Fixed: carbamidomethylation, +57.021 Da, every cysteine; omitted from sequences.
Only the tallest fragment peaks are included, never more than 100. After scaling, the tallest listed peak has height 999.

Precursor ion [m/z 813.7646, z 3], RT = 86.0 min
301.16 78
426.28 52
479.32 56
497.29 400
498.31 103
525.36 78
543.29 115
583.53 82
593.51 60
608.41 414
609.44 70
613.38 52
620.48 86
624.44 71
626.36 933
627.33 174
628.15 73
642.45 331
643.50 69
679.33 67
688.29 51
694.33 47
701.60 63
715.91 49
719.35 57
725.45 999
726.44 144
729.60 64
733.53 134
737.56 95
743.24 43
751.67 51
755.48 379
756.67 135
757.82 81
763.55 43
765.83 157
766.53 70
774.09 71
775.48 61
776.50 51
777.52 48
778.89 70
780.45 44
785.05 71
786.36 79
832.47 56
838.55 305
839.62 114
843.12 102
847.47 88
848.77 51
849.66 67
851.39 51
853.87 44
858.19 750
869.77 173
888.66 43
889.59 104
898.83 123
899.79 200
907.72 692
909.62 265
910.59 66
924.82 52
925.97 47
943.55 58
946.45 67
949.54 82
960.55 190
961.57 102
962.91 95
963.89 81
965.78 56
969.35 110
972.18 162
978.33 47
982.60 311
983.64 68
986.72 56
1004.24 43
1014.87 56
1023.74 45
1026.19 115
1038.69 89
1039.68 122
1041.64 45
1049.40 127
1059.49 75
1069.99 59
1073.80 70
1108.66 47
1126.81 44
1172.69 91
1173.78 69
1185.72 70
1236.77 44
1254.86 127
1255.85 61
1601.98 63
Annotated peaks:
301.16 y3+ +N(-nh3)GK
497.29 y5+ +PV
626.36 y6+ +E
725.45 y7+ +V
838.55 y8+ +I
909.62 y9+ +A
1038.69 y10+ +E
1185.72 y11+ +F
593.51 y11++
729.60 y15++
843.12 y17++ +NL
899.79 y18++ +I
1049.40 y21++ +SLV
543.29 b6+
642.45 b7+ +V
755.48 b8+ +I
982.60 b10+ +NL
1039.68 b11+ +G
1126.81 b12+ +S
1254.86 b14+ +GA
765.83 b16++ +FE
1601.98 b17+ +A
858.19 b18++ +I
907.72 b19++ +V
972.18 b20++ +E
479.32 y5-H2O+
608.41 y6-H2O+
525.36 b6-H2O+
624.44 b7-H2O+
737.56 b8-H2O+
1108.66 b12-H2O+
583.53 b13-H2O++
1236.77 b14-H2O+
498.31 y5+ isotope
627.33 y6+ isotope
643.50 b7+ isotope
726.44 y7+ isotope
756.67 b8+ isotope
839.62 y8+ isotope
910.59 y9+ isotope
983.64 b10+ isotope
1255.85 b14+ isotope
Suggested sequence: DGAVSLVINLGSGAFEAIVEPVN(-nh3)GK (0.70)
Precursor neutral mass: 2438.272 Da

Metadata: The study covers Mus musculus and Rattus norvegicus. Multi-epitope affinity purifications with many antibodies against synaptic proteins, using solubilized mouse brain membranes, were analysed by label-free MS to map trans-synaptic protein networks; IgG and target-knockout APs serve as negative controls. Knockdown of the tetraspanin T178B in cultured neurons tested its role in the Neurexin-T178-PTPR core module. The proteins had been digested by trypsin. Fragmentation was done with CID. The fragment scans are low resolution (about ±0.5 m/z).